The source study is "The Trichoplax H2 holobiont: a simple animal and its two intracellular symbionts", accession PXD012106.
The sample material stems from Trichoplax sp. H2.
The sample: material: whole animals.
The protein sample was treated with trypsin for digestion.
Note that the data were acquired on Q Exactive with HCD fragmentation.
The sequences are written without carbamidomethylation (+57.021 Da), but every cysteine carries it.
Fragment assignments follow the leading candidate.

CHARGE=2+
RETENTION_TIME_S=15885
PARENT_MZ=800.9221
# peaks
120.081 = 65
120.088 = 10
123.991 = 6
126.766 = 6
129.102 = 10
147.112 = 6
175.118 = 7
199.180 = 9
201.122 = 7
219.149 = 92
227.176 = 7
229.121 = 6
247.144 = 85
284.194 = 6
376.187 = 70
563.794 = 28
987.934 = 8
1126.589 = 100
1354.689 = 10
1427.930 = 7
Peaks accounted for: 175.118 = y1, 1126.589 = y9, 563.794 = y9++, 1354.689 = y11, 247.144 = b2, 376.187 = b3, 219.149 = a2, 120.081 = imm F
What it could be:
#1 FVEVPYTQTTLFR (prob. 90%)
Modifications: none
Mass error: -0.0 ppm
Protein match: Uncharacterized protein (TRIADDRAFT_62006, B3SCK6)
Observed mass: 1599.830 Da
Order not fixed by the main ion series: F1-V2, P5-F12